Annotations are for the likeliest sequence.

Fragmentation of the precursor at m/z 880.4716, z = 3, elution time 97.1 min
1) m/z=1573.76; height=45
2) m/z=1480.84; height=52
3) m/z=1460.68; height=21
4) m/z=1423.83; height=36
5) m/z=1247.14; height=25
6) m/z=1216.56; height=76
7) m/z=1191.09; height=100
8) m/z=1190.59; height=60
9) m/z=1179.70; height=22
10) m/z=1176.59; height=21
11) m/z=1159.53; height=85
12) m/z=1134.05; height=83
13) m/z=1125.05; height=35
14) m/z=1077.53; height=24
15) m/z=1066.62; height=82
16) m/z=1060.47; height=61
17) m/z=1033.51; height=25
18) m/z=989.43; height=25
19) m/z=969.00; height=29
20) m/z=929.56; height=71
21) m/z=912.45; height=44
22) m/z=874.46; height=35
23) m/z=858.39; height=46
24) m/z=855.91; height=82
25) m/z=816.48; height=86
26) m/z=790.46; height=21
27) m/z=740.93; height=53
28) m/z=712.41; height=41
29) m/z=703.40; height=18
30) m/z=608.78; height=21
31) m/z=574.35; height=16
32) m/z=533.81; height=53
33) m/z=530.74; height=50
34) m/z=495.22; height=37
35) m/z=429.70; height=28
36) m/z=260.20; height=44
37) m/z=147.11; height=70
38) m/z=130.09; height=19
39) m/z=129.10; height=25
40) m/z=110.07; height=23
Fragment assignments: b21++ iso1 at 1191.09, y7 at 816.48, b10 at 1159.53, b20++ at 1134.05, b15++ at 855.91, y9 at 1066.62, b11 at 1216.56, y8 at 929.56, y1 at 147.11, b9 at 1060.47, b21++ at 1190.59, y9++ at 533.81, y13++ at 740.93, y13 at 1480.84, b9++ at 530.74, b7 at 858.39, b14 at 1573.76, y2 at 260.20, b16++ at 912.45, y12++ at 712.41, b8++ at 495.22, y12 at 1423.83, precursor-H2O+++ at 874.46, b20-H2O++ at 1125.05, b17++ at 969.00, b7++ at 429.70, b18++ at 1033.51, b22++ at 1247.14, y1-H2O at 129.10, b8 at 989.43, Imm-H at 110.07, y10 at 1179.70, b11++ at 608.78, b13 at 1460.68, y14++ at 790.46, y1-NH3 at 130.09, y6 at 703.40, y5 at 574.35
Best match: EDRESLQMAVGPFLHILESNLLK, 99%
Cleavages seen: 14 of 22 | Protein match: Lysophosphatidic acid phosphatase type 6 (ACP6, Q9NPH0) | Organism: Homo sapiens | Precursor neutral mass: 2638.393 Da | Order not shown by the fragments: E1-Q7, P12-F13, S19-N20

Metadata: The biological material was derived from Homo sapiens. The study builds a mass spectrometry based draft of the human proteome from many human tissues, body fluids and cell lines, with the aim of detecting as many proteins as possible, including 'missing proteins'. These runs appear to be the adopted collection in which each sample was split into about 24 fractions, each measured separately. The protease here was trypsin. Fragment ions were generated by HCD.